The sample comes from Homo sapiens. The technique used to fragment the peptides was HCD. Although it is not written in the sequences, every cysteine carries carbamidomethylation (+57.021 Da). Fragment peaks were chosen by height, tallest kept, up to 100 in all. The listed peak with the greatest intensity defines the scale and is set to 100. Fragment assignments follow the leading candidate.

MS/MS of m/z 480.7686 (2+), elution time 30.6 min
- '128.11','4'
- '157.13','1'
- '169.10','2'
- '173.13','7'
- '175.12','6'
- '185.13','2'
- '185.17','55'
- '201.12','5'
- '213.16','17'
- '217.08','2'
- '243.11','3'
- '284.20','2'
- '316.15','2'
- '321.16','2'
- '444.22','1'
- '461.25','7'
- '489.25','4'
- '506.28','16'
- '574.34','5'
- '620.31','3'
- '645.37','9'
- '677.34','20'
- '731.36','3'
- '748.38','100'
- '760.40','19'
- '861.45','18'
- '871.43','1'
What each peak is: 175.12 [y1 +R] | 506.28 [y4 +PAY] | 620.31 [y5 +N] | 677.34 [y6 +G] | 748.38 [y7 +A] | 861.45 [y8 +I] | 213.16 [b2 +VI] | 284.20 [b3 +A] | 321.16 [y2-NH3] | 489.25 [y4-NH3] | 731.36 [y7-NH3] | 185.17 [a2] | 157.13 [int. IA-CO] | 169.10 [int. PA] | 185.13 [int. IA] | 243.11 [int. AGN]
Best hit: VIAGNPAYR, probability 99%
Modified residues: none; Mass error: +3.9 ppm; Protein match: Interleukin-4 receptor subunit alpha (IL4R, P24394); Protein positions: 490-498; Organism: Homo sapiens; Precursor neutral mass: 959.523 Da